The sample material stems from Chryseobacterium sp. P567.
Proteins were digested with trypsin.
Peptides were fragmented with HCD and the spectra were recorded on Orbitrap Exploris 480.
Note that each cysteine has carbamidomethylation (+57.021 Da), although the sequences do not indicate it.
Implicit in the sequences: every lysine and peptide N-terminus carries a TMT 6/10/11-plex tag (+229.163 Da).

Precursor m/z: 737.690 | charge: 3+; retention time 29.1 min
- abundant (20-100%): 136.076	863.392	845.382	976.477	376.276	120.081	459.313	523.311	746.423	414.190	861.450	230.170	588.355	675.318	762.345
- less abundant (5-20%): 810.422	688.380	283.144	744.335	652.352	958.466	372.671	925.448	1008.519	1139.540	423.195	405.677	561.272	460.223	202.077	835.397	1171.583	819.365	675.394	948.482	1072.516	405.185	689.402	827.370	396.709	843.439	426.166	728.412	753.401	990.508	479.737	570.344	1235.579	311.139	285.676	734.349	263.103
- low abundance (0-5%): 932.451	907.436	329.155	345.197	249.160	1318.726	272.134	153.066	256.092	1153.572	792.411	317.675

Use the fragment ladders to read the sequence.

Precursor: m/z 737.690; charge: 3+; neutral mass: 2210.048 Da.

y-ion series, C-terminus onward, starting at 19.018 (water plus a proton):
y1 376.276: +357.258 = K(+229.16)
y2 523.311: +147.035 = M(+15.99)
y3 652.352: +129.041 = E
y4 753.401: +101.049 = T
y5 810.422: +57.021 = G
y6 925.448: +115.026 = D
y7 1072.516: +147.068 = F
y8 1235.579: +163.063 = Y
Delta (MH+ - last y): 975.48 = a stretch that the mass alone does not identify

b series | from N-terminus | start H+ (1.007):
b1 345.197: +344.190 = D with the terminal +229.16
b2 460.223: +115.026 = D
b3 561.272: +101.049 = T
b4 675.318: +114.046 = N
b5 762.345: +87.027 = S
b6 863.392: +101.047 = T
b7 976.477: +113.085 = L/I
b8 1139.540: +163.063 = Y

Record: peptide DDTNSTIYFDGTEM(ox)K, matched; mass 2210.045 Da, calculated. Telling L from I takes more than these masses.

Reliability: confident
Labelled peaks:
136.076: immonium Y
863.392: b6
845.382: b6-18
976.477: b7
376.276: y1
120.081: immonium F
459.313: y2-64
523.311: y2
746.423: y5-64
861.450: y6-64
230.170: intact tag
588.355: y3-64
675.318: b4
762.345: b5
810.422: y5
283.144: int YF-28
744.335: b5-18
652.352: y3
958.466: b7-18
925.448: y6
1008.519: y7-64
1139.540: b8
561.272: b3
460.223: b2
835.397: a6
1171.583: y8-64
948.482: a7
1072.516: y7
689.402: y4-64
396.709: y5-18^2
426.166: int YFD
753.401: y4
1235.579: y8
311.139: int YF
734.349: a5
263.103: int FD
907.436: y6-18
345.197: b1
792.411: y5-18
317.675: y3-18^2